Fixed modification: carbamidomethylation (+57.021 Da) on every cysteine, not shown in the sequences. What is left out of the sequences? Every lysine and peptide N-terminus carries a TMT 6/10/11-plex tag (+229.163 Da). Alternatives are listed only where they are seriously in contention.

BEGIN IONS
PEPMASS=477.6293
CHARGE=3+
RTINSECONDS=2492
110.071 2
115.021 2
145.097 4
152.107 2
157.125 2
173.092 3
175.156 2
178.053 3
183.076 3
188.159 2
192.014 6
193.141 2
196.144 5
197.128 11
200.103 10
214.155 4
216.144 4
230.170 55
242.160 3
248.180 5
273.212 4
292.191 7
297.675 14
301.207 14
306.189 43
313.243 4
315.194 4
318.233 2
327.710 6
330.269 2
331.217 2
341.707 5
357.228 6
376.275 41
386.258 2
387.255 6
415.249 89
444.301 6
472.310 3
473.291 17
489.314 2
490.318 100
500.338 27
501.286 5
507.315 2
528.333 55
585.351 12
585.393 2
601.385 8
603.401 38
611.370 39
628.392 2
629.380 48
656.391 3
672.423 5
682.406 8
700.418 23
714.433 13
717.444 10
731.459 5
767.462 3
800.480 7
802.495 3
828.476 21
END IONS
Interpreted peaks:
| m/z | ion |
|---|---|
| 376.275 | y1 +K |
| 490.318 | y2 +N |
| 603.401 | y3 +I |
| 731.459 | y4 +Q |
| 802.495 | y5 +A |
| 301.207 | b1 +A |
| 415.249 | b2 +N |
| 528.333 | b3 +L |
| 629.380 | b4 +T |
| 700.418 | b5 +A |
| 828.476 | b6 +Q |
| 472.310 | y2-H2O |
| 473.291 | y2-NH3 |
| 585.393 | y3-H2O |
| 714.433 | y4-NH3 |
| 611.370 | b4-H2O |
| 682.406 | b5-H2O |
| 273.212 | a1 |
| 387.255 | a2 |
| 500.338 | a3 |
| 601.385 | a4 |
| 672.423 | a5 |
| 800.480 | a6 |
| 145.097 | int(TA-CO) |
| 173.092 | int(TA) |
| 200.103 | int(AQ) |
| 230.170 | cleaved tag |
Match: ANLTAQINK
How sure: 99%
Mods: only the fixed ones
Error: +0.1 ppm
Explained intensity: 76%
Cleavages seen: 8 of 8
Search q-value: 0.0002
Precursor neutral mass: 1429.866 Da

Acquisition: Protease: trypsin.